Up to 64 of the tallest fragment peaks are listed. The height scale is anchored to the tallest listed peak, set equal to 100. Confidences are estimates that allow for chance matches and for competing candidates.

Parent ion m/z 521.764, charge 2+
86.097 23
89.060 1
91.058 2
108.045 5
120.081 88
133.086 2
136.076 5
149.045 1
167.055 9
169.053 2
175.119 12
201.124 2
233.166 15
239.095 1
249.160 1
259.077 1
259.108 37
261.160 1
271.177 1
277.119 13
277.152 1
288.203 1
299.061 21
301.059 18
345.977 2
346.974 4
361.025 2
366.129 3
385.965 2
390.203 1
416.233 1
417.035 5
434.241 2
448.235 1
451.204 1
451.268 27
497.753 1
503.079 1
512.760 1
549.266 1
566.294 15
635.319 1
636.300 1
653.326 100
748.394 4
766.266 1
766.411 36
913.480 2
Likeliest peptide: (ac)-SFLSDYLR
Assignment confidence: 99%
Molecular formula: C48H71N11O15
Calculated monoisotopic mass: 1041.5131 Da
Bond coverage: 7 of 7
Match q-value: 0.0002
From protein: amidase (SMACR_01628, A0A8S8ZWM5)
Residues whose order the peaks leave open: none
Peak annotations:
mz,ion
175.119,y1
288.203,y2
451.268,y3
566.294,y4
653.326,y5
766.411,y6
913.480,y7
277.119,b2
390.203,b3
271.177,y2-NH3
434.241,y3-NH3
549.266,y4-NH3
635.319,y5-H2O
636.300,y5-NH3
748.394,y6-H2O
448.235,y7-H2O++
259.108,b2-H2O
512.760,precursor-H2O++
201.124,int(LS)
233.166,int(FL-CO)
261.160,int(FL)
366.129,int(SDY)
86.097,immonium L/I
120.081,immonium F
136.076,immonium Y

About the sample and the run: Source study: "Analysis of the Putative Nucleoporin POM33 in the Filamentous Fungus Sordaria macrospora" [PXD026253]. Organism of origin: Sordaria macrospora. Mycelium grown 3 d in liquid BMM; anti-TagRFP-T immunoprecipitation on Protein G Dynabeads; SDS-PAGE, lanes cut into 4 pieces, tryptic in-gel digestion, C18 StageTips; nanoLC C18 94 min gradient, Q Exactive HF, top10 HCD DDA; MaxQuant LFQ. Recorded for this sample: material: mycelium; medium: biomalt maize medium (BMM), liquid; time: 3 days growth; extract: anti-TagRFP-T pulldown, in-gel tryptic digest. Digestion protease: trypsin. The peptides were measured on Q Exactive HF. Fragments with a clear isotope pattern were recalculated as singly charged ions.